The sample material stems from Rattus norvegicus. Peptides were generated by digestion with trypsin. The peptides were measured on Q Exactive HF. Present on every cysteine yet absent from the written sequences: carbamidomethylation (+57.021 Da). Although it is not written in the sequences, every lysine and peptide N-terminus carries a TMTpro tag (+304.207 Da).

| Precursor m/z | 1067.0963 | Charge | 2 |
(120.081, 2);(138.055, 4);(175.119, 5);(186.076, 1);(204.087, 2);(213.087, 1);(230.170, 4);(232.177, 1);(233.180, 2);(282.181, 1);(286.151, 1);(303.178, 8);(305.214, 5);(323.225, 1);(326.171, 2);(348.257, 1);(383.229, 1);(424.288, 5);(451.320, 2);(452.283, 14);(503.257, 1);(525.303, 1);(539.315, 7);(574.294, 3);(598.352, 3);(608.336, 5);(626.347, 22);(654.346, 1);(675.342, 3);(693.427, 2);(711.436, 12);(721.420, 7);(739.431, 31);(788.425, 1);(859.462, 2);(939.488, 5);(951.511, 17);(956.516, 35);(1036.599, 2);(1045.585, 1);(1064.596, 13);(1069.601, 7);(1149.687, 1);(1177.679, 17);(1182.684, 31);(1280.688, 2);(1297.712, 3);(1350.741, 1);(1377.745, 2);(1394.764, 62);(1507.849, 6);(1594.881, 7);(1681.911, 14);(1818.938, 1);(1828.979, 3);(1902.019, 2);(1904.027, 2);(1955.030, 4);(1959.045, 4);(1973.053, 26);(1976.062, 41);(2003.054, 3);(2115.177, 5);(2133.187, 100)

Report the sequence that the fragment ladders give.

Converting the precursor at m/z 1067.0963 (2+) to neutral mass gives 2132.178 Da.

y ladder as read from the C-terminus, with water plus a proton (19.018) as the base:
y1 175.119: +156.101 = R
y2 303.178: +128.059 = Q
y4 503.257: +200.079 = maybe A + E; order not shown
y5 574.294: +71.037 = A
y6 675.342: +101.048 = T
y7 788.425: +113.083 = L/I
y8 859.462: +71.037 = A
y9 956.516: +97.054 = P
y10 1069.601: +113.085 = L/I
y11 1182.684: +113.083 = L/I
y12 1297.712: +115.028 = D
y13 1394.764: +97.052 = P
y14 1507.849: +113.085 = L/I
y15 1594.881: +87.032 = S
y16 1681.911: +87.030 = S
Taking the last y ion from MH+ leaves 451.27 = F with the terminal +304.21

Start at 1.007 (a proton) and follow the b series from the N-terminus:
b1 452.283: +451.276 = F with the terminal +304.21
b2 539.315: +87.032 = S
b3 626.347: +87.032 = S
b4 739.431: +113.084 = L/I
b6 951.511: +212.080 = maybe D + P; order not shown
b7 1064.596: +113.085 = L/I
b8 1177.679: +113.083 = L/I

Putting the steps together: FSSLPDLLPALTA[200.079 Da]QR. This is not a full sequence. L is written for L/I.

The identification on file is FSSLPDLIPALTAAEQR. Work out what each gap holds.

AE weighs 200.080, for the gap of 200.079.
Whole peptide: calculated 2132.180 Da, measured 2132.178.

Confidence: 0.99
Peak labels: 120.08 -> F immonium, 175.12 -> y1, 213.09 -> internal-PD, 282.18 -> internal-IPA, 286.15 -> y2-NH3, 303.18 -> y2, 305.21 -> tag ion, 326.17 -> internal-LPD, 383.23 -> internal-PALT, 424.29 -> a1, 452.28 -> b1, 503.26 -> y4, 525.30 -> internal-PALTAA, 539.32 -> b2, 574.29 -> y5, 598.35 -> a3, 608.34 -> b3-H2O, 626.35 -> b3, 675.34 -> y6, 711.44 -> a4, 721.42 -> b4-H2O, 739.43 -> b4, 788.43 -> y7, 859.46 -> y8, 939.49 -> y9-NH3, 951.51 -> b6, 956.52 -> y9, 1036.60 -> a7, 1064.60 -> b7, 1069.60 -> y10, 1149.69 -> a8, 1177.68 -> b8, 1182.68 -> y11, 1280.69 -> y12-NH3, 1297.71 -> y12, 1377.75 -> y13-NH3, 1394.76 -> y13, 1507.85 -> y14, 1594.88 -> y15, 1681.91 -> y16, 2133.19 -> parent